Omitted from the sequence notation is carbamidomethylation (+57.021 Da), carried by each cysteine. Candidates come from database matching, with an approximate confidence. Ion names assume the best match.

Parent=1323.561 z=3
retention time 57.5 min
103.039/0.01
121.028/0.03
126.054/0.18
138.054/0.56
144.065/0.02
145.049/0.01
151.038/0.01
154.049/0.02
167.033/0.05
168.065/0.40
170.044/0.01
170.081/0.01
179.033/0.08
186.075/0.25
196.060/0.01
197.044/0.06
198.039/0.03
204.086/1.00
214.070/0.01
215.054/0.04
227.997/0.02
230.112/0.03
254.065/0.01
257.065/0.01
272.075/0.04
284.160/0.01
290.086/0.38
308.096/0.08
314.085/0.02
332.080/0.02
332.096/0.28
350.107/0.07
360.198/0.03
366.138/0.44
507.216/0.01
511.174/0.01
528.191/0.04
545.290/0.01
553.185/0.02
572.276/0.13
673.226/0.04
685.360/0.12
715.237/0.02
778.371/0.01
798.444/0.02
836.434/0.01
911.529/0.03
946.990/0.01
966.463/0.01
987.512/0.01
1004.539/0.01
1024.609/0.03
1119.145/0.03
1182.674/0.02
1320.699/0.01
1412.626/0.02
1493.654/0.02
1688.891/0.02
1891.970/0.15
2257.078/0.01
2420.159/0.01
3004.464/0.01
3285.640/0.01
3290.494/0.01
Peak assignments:
138.05	ox HexNAc fragment
144.07	ox HexNAc fragment
168.07	ox HexNAc-2H2O
186.08	ox HexNAc-H2O
204.09	ox HexNAc
230.11	int ASA
290.09	ox NeuGc-H2O
308.10	ox NeuGc
360.20	y3
366.14	ox HexHexNAc
507.22	b5
528.19	ox Hex2HexNAc
572.28	y5
685.36	y6
778.37	b8
798.44	y7
911.53	y8
987.51	b10-NH3
1004.54	b10
1024.61	y9
1182.67	y11
1688.89	Y0
1891.97	Y1
2257.08	Y3
Possible peptides:
  YTGN(+2277.79)ASALLILPDQGR picked at isotope +2 (confidence 0.90)
PTMs: an N-glycan of composition HexNAc5Hex4NeuGc2 on N4
Share of listed intensity explained: 74%
Bonds covered: 7 of 15
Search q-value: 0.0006
Species: Mus musculus
Measured neutral mass: 3967.661 Da (M+2 peak)

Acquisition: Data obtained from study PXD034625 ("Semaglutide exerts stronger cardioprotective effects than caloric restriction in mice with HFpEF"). The material is from Mus musculus. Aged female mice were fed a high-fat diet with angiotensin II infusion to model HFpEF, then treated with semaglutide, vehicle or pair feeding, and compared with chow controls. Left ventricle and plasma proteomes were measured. Experimental condition: material: blood plasma. The digestion used trypsin. How were the ions fragmented? By HCD.